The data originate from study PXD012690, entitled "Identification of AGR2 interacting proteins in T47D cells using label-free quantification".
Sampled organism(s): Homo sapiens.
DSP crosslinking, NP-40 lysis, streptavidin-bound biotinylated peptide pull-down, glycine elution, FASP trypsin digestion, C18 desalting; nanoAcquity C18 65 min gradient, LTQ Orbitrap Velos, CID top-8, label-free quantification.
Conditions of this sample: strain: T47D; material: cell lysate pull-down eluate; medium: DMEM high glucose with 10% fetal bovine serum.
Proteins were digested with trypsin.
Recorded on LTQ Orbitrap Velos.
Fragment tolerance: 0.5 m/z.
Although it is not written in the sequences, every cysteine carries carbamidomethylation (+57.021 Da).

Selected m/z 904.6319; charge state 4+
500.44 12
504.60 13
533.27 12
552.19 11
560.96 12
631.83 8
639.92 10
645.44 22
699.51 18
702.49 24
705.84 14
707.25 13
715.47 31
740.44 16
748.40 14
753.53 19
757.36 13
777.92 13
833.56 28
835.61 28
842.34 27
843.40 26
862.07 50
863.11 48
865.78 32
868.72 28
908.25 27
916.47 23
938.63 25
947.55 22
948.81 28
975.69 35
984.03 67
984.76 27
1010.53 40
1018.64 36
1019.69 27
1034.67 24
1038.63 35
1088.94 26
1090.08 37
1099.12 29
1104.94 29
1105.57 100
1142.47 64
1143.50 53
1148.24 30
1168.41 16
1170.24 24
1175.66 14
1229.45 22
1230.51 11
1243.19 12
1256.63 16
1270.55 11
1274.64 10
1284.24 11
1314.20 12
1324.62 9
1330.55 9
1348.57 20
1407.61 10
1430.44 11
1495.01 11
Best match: SSQSNYGQHGSGSSQSSGYGQHGSSSGQTTGFGQ(deam)HR
Confidence: low, 45%
Alternative assignments: SSQSNYGQHGSGSSQSSGYGQ(deam)HGSSSGQTTGFGQHR (very low, 20%); SSQSNYGQHGSGSSQSSGYGQHGSSSGQ(deam)TTGFGQHR (very low, 5%); other (very low, 30%)
The site of the modification is ambiguous.
Observed mass: 3614.498 Da
What each peak is for the leading candidate:
631.83 → y18^3+
645.44 → y5
702.49 → y6
707.25 → b7-NH3
862.07 → b27^3+ or b18^2+
865.78 → y17^2+
975.69 → y19^2+
984.03 → y30^3+
1018.64 → y20^2+
1104.94 → b22^2+
1148.24 → y34^3+ or b35^3+
1170.24 → y23^2+
1314.20 → y27^2+
1407.61 → y14